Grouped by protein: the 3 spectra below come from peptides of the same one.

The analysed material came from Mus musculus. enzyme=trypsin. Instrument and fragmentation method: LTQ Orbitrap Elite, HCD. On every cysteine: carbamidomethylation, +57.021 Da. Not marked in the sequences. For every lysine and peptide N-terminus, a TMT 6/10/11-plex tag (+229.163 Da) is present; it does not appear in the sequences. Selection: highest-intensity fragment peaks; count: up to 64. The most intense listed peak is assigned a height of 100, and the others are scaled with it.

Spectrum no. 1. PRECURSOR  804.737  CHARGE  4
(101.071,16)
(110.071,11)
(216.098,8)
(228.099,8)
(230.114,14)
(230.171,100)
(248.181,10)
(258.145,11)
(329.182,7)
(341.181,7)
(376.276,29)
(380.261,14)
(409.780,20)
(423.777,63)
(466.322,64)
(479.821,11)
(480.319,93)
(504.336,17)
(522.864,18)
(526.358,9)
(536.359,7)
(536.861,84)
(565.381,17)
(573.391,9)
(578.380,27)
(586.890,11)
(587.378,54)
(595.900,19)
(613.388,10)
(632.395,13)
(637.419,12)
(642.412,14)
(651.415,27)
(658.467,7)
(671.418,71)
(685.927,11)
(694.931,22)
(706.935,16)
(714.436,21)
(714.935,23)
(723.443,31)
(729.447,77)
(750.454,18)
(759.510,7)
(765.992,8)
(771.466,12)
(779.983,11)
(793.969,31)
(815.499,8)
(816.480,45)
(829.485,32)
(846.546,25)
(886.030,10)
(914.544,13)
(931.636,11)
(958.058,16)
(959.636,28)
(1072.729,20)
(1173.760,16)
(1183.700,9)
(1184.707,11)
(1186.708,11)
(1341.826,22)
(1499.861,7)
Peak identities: y1 376.276, y2 504.336, y4 632.395, y5 729.447, y6 816.480, y9 1341.826, y9++ 671.418, y10++ 706.935, y11++ 750.454, y12++ 793.969, y13++ 829.485, y14++ 886.030, y15++ 914.544, y16++ 958.058, b2 658.467, b3 759.510, b3++ 380.261, b4 846.546, b4++ 423.777, b5 959.636, b5++ 480.319, b6++ 536.861, b7 1173.760, b8++ 651.415, b9++ 694.931, b10++ 723.443, b11++ 779.983, b12++ 815.499, b7-H2O++ 578.380, b8-H2O++ 642.412, b9-H2O++ 685.927, b10-H2O++ 714.436, b10-NH3++ 714.935, b11-NH3++ 771.466, a5 931.636, int(QS) 216.098, int(TQ) 230.114, int(SGL) 258.145, int(SGLA) 329.182, int(PAK) 526.358, int(PAKS) 613.388, immonium Q 101.071, whole tag 230.171
Call: KATSLLTQSGLASSAPAKSPGAQK - confident, 99%

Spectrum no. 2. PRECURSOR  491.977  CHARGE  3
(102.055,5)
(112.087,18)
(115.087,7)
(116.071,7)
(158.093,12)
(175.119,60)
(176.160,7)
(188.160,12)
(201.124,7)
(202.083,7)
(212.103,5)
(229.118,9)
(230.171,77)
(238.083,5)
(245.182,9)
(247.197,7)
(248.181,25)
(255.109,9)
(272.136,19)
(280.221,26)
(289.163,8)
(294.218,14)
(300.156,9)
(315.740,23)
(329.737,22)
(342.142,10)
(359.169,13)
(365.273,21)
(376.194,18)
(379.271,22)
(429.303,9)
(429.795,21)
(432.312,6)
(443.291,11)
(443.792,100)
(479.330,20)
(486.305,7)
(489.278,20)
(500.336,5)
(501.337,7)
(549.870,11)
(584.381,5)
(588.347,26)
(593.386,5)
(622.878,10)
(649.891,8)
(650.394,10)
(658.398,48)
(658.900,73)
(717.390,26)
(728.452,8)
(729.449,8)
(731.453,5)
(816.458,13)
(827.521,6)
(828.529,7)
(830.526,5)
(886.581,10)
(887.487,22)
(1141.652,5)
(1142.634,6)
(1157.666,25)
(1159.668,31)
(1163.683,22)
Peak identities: y1 175.119, y2 289.163, y3 376.194, y4 489.278, y5 588.347, y6 717.390, y7 816.458, b1++ 294.218, b2++ 329.737, b3++ 379.271, b4 886.581, b4++ 443.792, b6++ 549.870, b7++ 593.386, y1-NH3 158.093, y2-NH3 272.136, y3-NH3 359.169, b7-H2O++ 584.381, prec-NH3+++ 486.305, int(IS) 201.124, int(SN) 202.083, int(VE) 229.118, int(AVE) 300.156, immonium E 102.055, immonium R-NH3 112.087, whole tag 230.171
Call: KAVEVISNR - confident, 99%

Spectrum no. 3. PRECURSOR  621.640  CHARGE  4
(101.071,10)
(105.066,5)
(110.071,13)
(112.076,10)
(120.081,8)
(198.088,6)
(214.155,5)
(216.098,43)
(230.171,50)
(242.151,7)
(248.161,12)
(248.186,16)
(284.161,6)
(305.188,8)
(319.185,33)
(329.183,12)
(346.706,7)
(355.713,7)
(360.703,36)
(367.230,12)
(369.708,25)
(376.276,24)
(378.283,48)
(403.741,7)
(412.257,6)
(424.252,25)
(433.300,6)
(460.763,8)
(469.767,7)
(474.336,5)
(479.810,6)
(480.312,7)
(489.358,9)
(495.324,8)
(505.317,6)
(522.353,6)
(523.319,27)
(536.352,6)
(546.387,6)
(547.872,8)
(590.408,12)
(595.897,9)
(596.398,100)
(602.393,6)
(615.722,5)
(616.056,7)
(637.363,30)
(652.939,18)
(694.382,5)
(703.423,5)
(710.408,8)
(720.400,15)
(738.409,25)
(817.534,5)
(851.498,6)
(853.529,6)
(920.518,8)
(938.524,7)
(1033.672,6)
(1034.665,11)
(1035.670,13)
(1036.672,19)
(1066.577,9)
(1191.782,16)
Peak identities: y1 376.276, y2 489.358, y3 590.408, y4++ 474.336, y5++ 547.872, y6 1191.782, y6++ 596.398, y7++ 652.939, b1 367.230, b2 424.252, b3 523.319, b4 637.363, b4++ 319.185, b5 738.409, b5++ 369.708, b6 851.498, b7 938.524, b7++ 469.767, b8 1066.577, b15+++ 703.423, b5-H2O 720.400, b5-H2O++ 360.703, b7-H2O 920.518, b7-H2O++ 460.763, a3 495.324, int(NT-H2O) 198.088, int(QI-CO) 214.155, int(NT) 216.098, int(QI) 242.151, int(NTI) 329.183, immonium Q 101.071, immonium H 110.071, immonium F 120.081, whole tag 230.171
Call: HGVNTISQIIPFKTLK - confident, 99%

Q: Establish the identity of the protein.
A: Ribosomal L1 domain-containing protein 1 (Rsl1d1, Q8BVY0).

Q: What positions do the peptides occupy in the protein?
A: KAVEVISNR (38-46), HGVNTISQIIPFKTLK (120-135), KATSLLTQSGLASSAPAKSPGAQK (308-331).

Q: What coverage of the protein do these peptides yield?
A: Covered residues: 49/452 (11%).